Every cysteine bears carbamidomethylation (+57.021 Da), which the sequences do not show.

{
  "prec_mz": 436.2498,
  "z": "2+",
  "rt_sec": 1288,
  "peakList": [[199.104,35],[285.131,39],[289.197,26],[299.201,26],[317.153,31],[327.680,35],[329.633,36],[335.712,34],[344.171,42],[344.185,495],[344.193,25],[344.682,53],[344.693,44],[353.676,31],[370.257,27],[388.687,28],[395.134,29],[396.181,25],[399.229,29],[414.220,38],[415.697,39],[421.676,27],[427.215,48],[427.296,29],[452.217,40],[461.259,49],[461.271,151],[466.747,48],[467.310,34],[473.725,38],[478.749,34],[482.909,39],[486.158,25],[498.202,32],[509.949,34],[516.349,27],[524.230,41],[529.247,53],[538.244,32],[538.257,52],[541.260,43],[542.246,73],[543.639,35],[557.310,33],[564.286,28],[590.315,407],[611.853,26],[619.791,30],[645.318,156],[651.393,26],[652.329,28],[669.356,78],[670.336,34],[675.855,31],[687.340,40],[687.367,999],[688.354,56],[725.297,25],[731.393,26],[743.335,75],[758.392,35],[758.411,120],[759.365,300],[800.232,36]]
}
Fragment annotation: 461.271 y4 | 590.315 y5 | 687.367 y6 | 344.185 y6++ | 758.411 y7 | 669.356 y6-H2O | 670.336 y6-NH3 | 541.260 internal-PESIN
Matches:
- LAPESINK (prob. 0.95)
Modifications: none | Precursor error: +4.5 ppm | Bonds covered: 4 of 7 | Protein: Ribonuclease FAU-1 (NEF87_004668, A0ABY6HXX9) | Residues: 126-133 | Protein's organism: Candidatus Lokiarchaeum | Residues the ladder does not order: S5-K8

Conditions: Organism(s): Candidatus Lokiarchaeum ossiferum. Recorded for this sample: material: formaldehyde-crosslinked cell lysate; treatment: anti-Lokiactin antibody pull-down; extract: immunoprecipitation, on-bead digest. The proteins were cleaved with trypsin. The data come from timsTOF HT.